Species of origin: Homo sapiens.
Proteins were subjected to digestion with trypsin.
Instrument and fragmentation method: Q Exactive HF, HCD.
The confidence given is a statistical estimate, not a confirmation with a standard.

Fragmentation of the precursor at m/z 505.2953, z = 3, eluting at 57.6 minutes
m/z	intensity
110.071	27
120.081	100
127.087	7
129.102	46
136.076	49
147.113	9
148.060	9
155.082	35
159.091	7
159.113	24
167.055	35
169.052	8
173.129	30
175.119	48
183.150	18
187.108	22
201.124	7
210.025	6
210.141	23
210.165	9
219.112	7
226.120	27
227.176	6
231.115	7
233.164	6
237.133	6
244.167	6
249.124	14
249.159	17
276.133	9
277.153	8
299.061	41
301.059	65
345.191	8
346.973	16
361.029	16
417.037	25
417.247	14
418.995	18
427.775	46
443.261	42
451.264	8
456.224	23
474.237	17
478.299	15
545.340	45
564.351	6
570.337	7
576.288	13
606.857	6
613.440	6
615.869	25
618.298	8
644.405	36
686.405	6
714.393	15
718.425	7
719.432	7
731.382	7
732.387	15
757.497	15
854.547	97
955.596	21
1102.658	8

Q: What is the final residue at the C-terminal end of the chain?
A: The residue is arginine (R).

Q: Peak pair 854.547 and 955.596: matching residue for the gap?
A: The spacing of 101.049 matches threonine (T), whose residue mass is 101.048.

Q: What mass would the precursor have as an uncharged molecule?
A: Evaluating 3 × (m/z − 1.00728) gives 1512.864 Da.

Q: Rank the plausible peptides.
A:
* VSPGAFTPLVKLER	high, 99%

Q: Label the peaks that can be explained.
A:
mz,ion
120.08,imm(F)
159.11,a2
175.12,y1
187.11,b2
226.12,int PGA
276.13,int GAF
417.25,y3
427.78,y7^2+
443.26,y12^3+
474.24,int PGAFT
478.30,y8^2+
545.34,y4
606.86,y11-H2O^2+
615.87,y11^2+
644.41,y5
757.50,y6
854.55,y7
955.60,y8
1102.66,y9